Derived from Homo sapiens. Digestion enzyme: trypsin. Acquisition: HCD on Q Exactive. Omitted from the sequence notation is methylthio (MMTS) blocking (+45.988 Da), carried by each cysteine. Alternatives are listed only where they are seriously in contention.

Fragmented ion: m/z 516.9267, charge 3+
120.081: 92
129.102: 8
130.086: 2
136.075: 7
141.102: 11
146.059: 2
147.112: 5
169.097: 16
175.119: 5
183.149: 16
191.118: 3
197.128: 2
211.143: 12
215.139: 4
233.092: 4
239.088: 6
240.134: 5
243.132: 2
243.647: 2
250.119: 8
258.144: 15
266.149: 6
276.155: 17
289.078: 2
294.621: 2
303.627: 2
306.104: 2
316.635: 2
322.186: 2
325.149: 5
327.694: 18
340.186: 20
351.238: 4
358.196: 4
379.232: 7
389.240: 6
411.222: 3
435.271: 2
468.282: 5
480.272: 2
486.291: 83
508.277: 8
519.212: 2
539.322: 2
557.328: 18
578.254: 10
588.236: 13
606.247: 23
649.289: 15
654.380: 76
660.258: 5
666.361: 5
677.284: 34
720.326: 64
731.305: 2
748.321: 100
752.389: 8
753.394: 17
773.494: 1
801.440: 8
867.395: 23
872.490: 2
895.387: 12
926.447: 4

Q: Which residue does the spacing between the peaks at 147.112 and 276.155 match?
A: With a residue mass of 129.043, glutamate (E) matches the gap of 129.043.

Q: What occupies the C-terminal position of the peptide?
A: That is lysine (K).

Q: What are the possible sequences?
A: CRVNSAAFPAPIEK
Confidence: 0.99

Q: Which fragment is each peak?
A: imm F 120.081, y1-H2O 129.102, y1-NH3 130.086, PA-CO internal 141.102, y1 147.112, PA internal 169.097, PI-CO internal 183.149, PI internal 211.143, IE-CO internal 215.139, IE internal 243.132, y4 2+ 243.647, y2-H2O 258.144, PAP internal 266.149, y2 276.155, b2-NH3 289.078, b5-H2O 2+ 294.621, b5 2+ 303.627, b2 306.104, y6 2+ 327.694, PIE internal 340.186, PAPI internal 379.232, y3 389.240, APIE internal 411.222, y4-H2O 468.282, y4 486.291, PAPIE internal 508.277, b4 519.212, y5-H2O 539.322, y5 557.328, a5 578.254, b5-H2O 588.236, b5 606.247, a6 649.289, y6 654.380, b6-NH3 660.258, b6 677.284, a7 720.326, b7 748.321, a8 867.395, y8 872.490, b8 895.387

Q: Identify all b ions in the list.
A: b2, b4, b5, b6, b7 and b8.

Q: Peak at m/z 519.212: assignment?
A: The ion b4 gives the peak at m/z 519.212; it corresponds to the first 4 residues (CRVN), charge 1+.

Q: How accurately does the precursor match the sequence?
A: The deviation from the calculated m/z of 516.9269 is -0.4 ppm.